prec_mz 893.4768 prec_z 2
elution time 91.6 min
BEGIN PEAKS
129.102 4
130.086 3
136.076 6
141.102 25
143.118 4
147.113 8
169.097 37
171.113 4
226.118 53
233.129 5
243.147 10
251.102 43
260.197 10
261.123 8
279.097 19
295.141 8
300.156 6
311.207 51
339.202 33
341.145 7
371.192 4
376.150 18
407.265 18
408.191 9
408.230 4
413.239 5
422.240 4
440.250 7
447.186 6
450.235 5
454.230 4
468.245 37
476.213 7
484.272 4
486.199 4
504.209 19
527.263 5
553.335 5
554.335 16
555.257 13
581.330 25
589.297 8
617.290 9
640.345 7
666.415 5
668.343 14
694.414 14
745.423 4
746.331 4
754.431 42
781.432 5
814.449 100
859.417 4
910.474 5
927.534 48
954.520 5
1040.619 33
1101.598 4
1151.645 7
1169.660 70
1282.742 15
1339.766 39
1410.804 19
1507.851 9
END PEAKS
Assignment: DYPAGIEILPYFFLK (confidence 99%)
PTMs: none; Elemental formula: C90H128N16O22; Theoretical neutral mass: 1784.9389 Da; Precursor mass error: +0.1 ppm; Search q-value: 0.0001; From protein: Glycoside hydrolase family 31 (PSYICH_LOCUS4516, A0A9P0CPN3); Position in protein: 621-635; Order not fixed by the main ion series: D1-Y2, P10-Y11
Labelled peaks: y1 +K = 147.113; y2 +L = 260.197; y3 +F = 407.265; y4 +F = 554.335; y6 +PY = 814.449; y7 +L = 927.534; y8 +I = 1040.619; y9 +E = 1169.660; y10 +I = 1282.742; y11 +G = 1339.766; y12 +A = 1410.804; y13 +P = 1507.851; y13++ = 754.431; b2 +DY = 279.097; b3 +P = 376.150; b4 +A = 447.186; b5 +G = 504.209; b6 +I = 617.290; b7 +E = 746.331; b8 +I = 859.417; y1-H2O = 129.102; y1-NH3 = 130.086; y9-H2O = 1151.645; y13-H2O++ = 745.423; b5-H2O = 486.199; a2 = 251.102; a5 = 476.213; a6 = 589.297; PA-CO internal = 141.102; GI-CO internal = 143.118; PA internal = 169.097; GI internal = 171.113; PAG internal = 226.118; YP-CO internal = 233.129; YP internal = 261.123; FF internal = 295.141; GIE internal = 300.156; PAGI internal = 339.202; AGIE internal = 371.192; PYF internal = 408.191; FFL internal = 408.230; GIEI internal = 413.239; PAGIE internal = 468.245; PYFF internal = 555.257; PAGIEI internal = 581.330; PYFFL internal = 668.343; Imm-Y = 136.076

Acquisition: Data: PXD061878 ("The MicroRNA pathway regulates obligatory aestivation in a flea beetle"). Taxonomy: Psylliodes chrysocephalus. Digest: trypsin. The instrument was Q Exactive, and the fragmentation method was HCD.